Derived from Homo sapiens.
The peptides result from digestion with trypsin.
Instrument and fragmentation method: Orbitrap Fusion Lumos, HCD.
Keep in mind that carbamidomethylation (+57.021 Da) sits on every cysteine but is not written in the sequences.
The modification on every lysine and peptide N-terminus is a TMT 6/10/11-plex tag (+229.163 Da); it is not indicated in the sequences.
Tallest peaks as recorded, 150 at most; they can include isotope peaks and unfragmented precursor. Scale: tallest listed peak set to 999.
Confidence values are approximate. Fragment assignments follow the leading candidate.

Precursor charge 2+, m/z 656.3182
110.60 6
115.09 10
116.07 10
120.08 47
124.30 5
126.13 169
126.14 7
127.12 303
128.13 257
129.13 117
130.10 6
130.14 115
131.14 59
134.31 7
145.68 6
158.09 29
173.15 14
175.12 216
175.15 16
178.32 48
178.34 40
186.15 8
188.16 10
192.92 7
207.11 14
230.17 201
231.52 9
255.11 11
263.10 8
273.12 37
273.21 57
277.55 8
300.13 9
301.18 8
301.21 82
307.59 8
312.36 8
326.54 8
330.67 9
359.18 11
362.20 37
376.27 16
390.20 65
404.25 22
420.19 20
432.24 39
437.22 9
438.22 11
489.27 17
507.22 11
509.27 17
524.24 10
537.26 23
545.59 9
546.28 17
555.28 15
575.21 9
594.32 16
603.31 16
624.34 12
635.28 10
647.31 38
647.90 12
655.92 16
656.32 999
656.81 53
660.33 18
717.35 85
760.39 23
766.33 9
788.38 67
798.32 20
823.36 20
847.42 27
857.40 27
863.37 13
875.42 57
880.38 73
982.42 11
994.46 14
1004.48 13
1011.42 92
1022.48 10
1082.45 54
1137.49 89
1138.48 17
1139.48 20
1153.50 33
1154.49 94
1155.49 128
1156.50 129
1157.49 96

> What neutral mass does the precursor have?
The m/z less the proton mass (1.00728), all multiplied by 2, is 1310.622 Da.

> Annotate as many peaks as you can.
175.12 → y1 +R
437.22 → y3 +FD
524.24 → y4 +S
823.36 → y9
880.38 → y10 +G
1011.42 → y11 +M
301.21 → b1 +A
432.24 → b2 +M
489.27 → b3 +G
546.28 → b4 +G
603.31 → b5 +G
660.33 → b6 +G
717.35 → b7 +G
788.38 → b8 +A
875.42 → b9 +S
1022.48 → b10 +F
158.09 → y1-NH3
273.12 → y2-NH3
420.19 → y3-NH3
507.22 → y4-NH3
857.40 → b9-H2O
1004.48 → b10-H2O
273.21 → a1
404.25 → a2
760.39 → a8
847.42 → a9
647.31 → prec-H2O++
656.32 → prec++
263.10 → internal-FD
120.08 → imm. F
230.17 → cleaved tag
126.13 → reporter
127.12 → reporter
128.13 → reporter
129.13 → reporter
130.14 → reporter
131.14 → reporter

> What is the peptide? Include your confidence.
AMGGGGGASFDR
Assignment confidence: very high, 99%

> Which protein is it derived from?
Heterogeneous nuclear ribonucleoprotein M (HNRNPM, P52272), residues 610 to 621.